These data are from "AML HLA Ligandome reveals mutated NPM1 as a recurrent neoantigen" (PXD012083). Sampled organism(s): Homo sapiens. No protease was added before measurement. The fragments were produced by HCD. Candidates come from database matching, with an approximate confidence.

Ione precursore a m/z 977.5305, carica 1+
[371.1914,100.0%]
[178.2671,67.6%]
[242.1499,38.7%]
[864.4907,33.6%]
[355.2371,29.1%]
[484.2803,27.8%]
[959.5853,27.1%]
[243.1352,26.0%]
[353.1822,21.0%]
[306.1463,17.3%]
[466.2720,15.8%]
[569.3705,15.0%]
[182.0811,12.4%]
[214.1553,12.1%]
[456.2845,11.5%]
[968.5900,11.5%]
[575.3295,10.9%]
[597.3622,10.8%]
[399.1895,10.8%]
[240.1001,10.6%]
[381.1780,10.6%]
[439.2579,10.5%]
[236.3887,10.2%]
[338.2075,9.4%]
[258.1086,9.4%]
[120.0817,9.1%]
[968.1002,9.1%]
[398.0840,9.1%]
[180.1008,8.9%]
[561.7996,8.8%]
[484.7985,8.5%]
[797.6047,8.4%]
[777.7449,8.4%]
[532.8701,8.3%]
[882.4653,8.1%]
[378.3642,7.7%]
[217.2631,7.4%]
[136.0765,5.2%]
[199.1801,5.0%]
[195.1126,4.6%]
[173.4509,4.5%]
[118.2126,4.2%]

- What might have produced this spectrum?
    LEQLLQAY (prob. 0.95)

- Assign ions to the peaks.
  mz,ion
136.0765,immonium Y
182.0811,y1
243.1352,b2
355.2371,int. QLL
371.1914,b3
381.1780,y3
456.2845,a4
466.2720,b4-H2O
484.2803,b4
569.3705,a5
597.3622,b5

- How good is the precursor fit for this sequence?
  The theoretical value, m/z 977.5302, yields a relative error of +0.3 ppm.

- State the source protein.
  BH3-interacting domain death agonist (BID, P55957), residues 131 to 138.

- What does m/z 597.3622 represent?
  At m/z 597.3622: b5, corresponding to the first 5 residues (LEQLL), charge 1+.

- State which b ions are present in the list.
  b2, b3, b4 and b5.